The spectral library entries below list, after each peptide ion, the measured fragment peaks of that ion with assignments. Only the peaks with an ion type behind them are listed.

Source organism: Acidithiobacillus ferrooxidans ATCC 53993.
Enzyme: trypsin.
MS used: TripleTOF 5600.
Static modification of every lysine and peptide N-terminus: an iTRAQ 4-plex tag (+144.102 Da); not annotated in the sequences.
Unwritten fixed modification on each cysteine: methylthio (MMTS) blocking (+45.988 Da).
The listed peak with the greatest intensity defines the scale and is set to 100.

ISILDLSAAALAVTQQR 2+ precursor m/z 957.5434
[258.19,15] b_1+
[345.22,54] b_2+
[430.31,28] a_3+
[440.29,19] b_3-H2O+
[458.31,69] b_3+
[532.28,23] y_4+
[571.39,42] b_4+
[686.40,97] b_5+
[702.38,26] y_6+
[815.46,26] y_7+
[868.51,23] y_8-H2O+
[886.52,65] b_7+
[939.53,27] y_9-H2O+
[1028.58,81] y_10+
[1115.62,95] y_11+
[1228.67,95] y_12+
[1343.72,100] y_13+
[1456.79,88] y_14+
[1569.90,18] y_15+
[1656.90,73] y_16+
How sure: almost certain